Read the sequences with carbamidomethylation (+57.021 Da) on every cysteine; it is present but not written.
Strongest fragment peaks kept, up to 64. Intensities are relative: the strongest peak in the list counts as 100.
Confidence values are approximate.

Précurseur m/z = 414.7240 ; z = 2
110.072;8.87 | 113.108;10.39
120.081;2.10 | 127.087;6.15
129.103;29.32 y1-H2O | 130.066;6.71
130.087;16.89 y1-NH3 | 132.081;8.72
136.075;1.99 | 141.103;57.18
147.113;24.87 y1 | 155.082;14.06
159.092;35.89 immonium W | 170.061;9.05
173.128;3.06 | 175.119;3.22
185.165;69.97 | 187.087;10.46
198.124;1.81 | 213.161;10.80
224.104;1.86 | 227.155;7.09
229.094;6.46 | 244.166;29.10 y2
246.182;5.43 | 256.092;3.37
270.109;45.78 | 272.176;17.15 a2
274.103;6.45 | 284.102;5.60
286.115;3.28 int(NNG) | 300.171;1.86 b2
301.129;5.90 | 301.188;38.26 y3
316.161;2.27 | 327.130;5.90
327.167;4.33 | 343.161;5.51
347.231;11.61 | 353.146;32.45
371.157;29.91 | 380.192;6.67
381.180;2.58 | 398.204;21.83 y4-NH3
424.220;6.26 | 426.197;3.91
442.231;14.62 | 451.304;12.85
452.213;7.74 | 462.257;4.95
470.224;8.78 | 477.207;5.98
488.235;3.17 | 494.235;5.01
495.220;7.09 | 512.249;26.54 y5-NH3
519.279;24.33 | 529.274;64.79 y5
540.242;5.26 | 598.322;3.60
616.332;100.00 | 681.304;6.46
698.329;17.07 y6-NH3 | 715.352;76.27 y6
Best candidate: IWNNGPK [very strong, 99%]
Modifications: none | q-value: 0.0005 | Order not shown by the fragments: none
Likely also present: IVPGDTVK, 2+, precursor 414.75. Ions: b2 213.161, y2 246.182, y3 347.231, y4 462.257, y5 519.279, y6 616.332

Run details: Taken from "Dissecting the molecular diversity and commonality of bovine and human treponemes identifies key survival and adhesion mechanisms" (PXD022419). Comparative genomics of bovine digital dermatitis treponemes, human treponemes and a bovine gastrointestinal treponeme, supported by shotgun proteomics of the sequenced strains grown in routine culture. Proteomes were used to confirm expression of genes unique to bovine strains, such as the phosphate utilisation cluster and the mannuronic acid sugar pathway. Sample conditions: material: cell pellet. enzyme=trypsin. The experiment used Q Exactive as its mass spectrometer.